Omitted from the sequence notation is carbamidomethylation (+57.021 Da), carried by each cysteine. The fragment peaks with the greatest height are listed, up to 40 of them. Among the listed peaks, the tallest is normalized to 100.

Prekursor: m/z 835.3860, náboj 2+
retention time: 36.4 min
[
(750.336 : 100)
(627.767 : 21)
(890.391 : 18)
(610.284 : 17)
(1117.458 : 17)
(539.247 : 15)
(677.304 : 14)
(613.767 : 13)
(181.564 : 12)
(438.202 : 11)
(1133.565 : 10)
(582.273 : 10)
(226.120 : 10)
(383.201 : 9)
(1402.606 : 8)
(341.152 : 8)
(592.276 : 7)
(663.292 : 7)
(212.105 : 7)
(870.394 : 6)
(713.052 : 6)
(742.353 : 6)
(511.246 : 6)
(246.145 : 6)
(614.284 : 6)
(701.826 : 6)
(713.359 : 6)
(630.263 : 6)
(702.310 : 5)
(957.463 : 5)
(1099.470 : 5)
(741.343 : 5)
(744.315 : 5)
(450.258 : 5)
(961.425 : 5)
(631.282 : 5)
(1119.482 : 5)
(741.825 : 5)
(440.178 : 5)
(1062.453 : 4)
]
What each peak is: 246.145 y2 +VQ; 383.201 y3 +H; 630.263 y5 +SC; 890.391 y7 +PY; 961.425 y8 +A; 1062.453 y9 +T; 1402.606 y12 +PQD; 750.336 y13(2+) +P; 741.825 y13-NH3(2+); 539.247 int. PPQDT; 610.284 int. PPQDTA; 744.315 int. PYSCHV
Best hit: AVPPQDTAPYSCHVQ
Est. probability: 0.99
Modifications: only the fixed ones
Elemental formula: C72H108N20O24S
Calculated mass: 1668.7566 Da
Intensity explained: 46%
Bonds covered: 8 of 14
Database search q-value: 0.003
Species: Homo sapiens

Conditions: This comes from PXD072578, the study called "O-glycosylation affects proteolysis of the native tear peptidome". Source species: Homo sapiens. Recorded for this sample: material: tear fluid; extract: endogenous peptides (10 kDa filtrate). Sample preparation did not include digestion with a protease. Mass spectrometer: Orbitrap Eclipse. Fragmentation method: HCD.